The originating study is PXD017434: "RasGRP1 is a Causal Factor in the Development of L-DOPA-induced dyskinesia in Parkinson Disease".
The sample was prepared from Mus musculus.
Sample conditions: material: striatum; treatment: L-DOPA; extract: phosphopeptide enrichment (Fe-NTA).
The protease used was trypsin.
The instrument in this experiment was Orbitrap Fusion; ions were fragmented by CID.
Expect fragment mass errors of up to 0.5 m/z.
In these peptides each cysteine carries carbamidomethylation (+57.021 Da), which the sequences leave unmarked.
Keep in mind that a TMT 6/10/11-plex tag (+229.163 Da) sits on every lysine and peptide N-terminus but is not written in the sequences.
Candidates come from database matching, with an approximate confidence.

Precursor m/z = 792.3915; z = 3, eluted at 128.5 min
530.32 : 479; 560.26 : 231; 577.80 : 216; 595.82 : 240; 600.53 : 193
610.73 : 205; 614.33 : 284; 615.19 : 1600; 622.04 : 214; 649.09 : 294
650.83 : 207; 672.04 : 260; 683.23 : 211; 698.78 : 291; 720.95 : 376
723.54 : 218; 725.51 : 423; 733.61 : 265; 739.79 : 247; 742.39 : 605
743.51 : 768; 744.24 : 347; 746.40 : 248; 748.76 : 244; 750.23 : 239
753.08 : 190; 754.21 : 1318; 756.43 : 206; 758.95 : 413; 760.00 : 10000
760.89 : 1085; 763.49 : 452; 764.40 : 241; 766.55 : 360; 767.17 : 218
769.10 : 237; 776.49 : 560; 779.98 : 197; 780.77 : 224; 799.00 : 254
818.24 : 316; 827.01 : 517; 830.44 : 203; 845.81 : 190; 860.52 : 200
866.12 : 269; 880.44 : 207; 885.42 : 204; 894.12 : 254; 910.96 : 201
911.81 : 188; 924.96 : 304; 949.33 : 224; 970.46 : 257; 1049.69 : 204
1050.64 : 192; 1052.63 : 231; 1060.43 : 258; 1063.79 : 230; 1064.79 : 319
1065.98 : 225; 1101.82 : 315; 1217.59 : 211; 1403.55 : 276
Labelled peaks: 860.52 = y7 | 1060.43 = y9 +SL | 615.19 = y11^2 +PA | 827.01 = b13^2 | 1049.69 = b8-H3PO4 | 1217.59 = b10-H3PO4 | 885.42 = b15-H3PO4^2 | 760.00 = prec-H3PO4^3
Best match: DLPQPSLS[+79.9663]PASLHSQGFER
Confidence: tentative, 50%
Runners-up: DLPQPS[+79.9663]LSPASLHSQGFER - doubtful, 5%; none of these - tentative, 45%